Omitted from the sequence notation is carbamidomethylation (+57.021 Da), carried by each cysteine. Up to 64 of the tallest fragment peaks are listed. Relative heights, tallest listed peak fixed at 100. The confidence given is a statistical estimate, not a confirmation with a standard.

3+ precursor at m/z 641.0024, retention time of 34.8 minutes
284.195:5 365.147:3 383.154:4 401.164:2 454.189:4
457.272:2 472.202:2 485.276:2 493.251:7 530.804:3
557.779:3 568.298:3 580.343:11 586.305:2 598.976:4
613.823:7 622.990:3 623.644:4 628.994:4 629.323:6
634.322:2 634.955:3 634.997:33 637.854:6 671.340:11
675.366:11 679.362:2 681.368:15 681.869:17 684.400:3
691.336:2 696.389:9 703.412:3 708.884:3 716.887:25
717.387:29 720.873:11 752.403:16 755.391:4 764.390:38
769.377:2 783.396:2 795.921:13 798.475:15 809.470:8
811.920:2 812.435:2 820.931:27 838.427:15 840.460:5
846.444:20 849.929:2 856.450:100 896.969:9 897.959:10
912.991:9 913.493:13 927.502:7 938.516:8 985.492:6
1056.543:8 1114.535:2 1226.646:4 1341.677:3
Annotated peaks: y8(2+) (457.272); y9(2+) (530.804); y10(2+) (580.343); y11(2+) (637.854); y12(2+) (681.368); y13(2+) (716.887); y14(2+) (752.403); y15(2+) (795.921); y16(2+) (846.444); y17(2+) (896.969); b4-NH3 (401.164); b5-NH3 (472.202); parent-H2O(3+) (634.997); internal ILG (284.195); y12(2+) iso1 (681.869); y13(2+) iso1 (717.387)
Matches:
1) QTTSAASDVFMARPILGR (secure)
Modifications: none | Elemental formula: C82H137N25O26S | Calculated monoisotopic mass: 1919.9887 Da | Intensity explained: 34% | Observed mass: 1919.985 Da | Stretches of unproven order: M11-R18
Probable second peptide in the scan: KPLIEDIEFYEDKGVK/3 at m/z 641.67, with y6 (675.366); b6 (696.389); b7 (809.470); y7 (838.427); b8 (938.516); y8 (985.492); y9 (1114.535)

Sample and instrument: Sample: Flavobacterium sp. F52. Sample conditions: material: whole cells; medium: minimal A medium with glucose. The proteins had been digested by trypsin. What were the spectra measured on? Orbitrap Fusion.